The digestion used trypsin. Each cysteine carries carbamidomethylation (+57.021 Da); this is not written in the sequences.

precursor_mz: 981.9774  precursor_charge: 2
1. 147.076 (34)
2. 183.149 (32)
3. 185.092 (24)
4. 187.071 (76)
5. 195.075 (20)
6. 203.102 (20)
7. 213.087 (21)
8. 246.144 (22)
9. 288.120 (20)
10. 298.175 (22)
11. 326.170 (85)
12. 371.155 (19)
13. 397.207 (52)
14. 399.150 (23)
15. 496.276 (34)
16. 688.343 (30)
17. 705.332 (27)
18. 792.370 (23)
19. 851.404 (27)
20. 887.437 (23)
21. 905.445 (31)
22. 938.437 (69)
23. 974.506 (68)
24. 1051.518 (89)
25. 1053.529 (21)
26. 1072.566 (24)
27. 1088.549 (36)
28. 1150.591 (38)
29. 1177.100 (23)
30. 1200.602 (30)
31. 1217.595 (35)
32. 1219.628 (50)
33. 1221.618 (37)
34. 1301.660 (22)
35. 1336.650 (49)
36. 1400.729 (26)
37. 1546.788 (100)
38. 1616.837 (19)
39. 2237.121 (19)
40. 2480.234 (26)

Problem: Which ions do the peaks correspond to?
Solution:
mz,ion
147.076,y1 +Q
246.144,y2 +V
688.343,y6
851.404,y7 +Y
938.437,y8 +S
1051.518,y9 +L
1150.591,y10 +V
1221.618,y11 +A
1336.650,y12 +D
1546.788,y14 +PL
288.120,b3 +ETG
213.087,b2-H2O
399.150,b4-H2O
203.102,a2
187.071,internal GE
326.170,internal PLD
397.207,internal GEPL
496.276,internal PLDAV

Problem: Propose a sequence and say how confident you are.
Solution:
1. ETGEPLDAVLSYGHFTVQ - 99%

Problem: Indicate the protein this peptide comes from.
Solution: NADP-dependent oxidoreductase domain-containing protein (SMACR_03307, A0A8S9A1J7), residues 184 to 201.

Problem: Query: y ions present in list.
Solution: y1, y2, y6, y7, y8, y9, y10, y11, y12 and y14.

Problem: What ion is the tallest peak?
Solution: What appears at m/z 1546.788 is y14, namely the last 14 residues (PLDAVLSYGHFTVQ), charge 1+.

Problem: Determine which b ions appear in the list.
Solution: b3.